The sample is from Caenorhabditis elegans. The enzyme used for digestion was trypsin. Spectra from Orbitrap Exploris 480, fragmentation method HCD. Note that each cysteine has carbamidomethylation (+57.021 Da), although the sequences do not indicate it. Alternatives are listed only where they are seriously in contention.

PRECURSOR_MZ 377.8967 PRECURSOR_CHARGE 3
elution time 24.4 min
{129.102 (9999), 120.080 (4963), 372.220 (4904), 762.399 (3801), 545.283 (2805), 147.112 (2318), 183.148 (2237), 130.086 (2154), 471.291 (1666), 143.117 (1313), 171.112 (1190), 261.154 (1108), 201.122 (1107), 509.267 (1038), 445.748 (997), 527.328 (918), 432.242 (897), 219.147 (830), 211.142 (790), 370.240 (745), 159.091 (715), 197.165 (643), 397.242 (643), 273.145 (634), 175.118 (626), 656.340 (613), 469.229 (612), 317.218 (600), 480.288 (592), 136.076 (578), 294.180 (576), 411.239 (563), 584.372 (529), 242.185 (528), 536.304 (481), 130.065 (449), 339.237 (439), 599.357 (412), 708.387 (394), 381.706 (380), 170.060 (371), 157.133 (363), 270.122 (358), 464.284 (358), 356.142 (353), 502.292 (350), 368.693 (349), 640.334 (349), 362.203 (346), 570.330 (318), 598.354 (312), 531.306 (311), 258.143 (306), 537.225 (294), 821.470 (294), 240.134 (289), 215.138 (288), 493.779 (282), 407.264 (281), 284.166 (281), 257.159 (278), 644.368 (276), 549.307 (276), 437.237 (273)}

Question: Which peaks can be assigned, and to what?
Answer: y1 147.11, y2 294.18, y3 407.26, y4 536.30, y6 762.40, y6 2+ 381.71, y7 2+ 445.75, y8 2+ 502.29, b2 242.19, y1-H2O 129.10, y1-NH3 130.09, y7-NH3 2+ 437.24, y8-NH3 2+ 493.78, b6-NH3 708.39, b7-NH3 821.47, b7-NH3 2+ 411.24, precursor-NH3 3+ 372.22, int(IKP) 339.24, int(PEE) 356.14, int(PEEL) 469.23, imm F 120.08

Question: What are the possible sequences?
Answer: KIKPEELFK
Certainty: firm, 99%

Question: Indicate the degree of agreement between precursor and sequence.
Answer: The deviation from the calculated m/z of 377.8973 is -1.5 ppm.

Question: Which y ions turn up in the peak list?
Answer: y1, y2, y3, y4, y6, y7 and y8.

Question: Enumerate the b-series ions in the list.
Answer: b2.

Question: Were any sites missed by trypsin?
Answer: Total missed: 1 (after K1).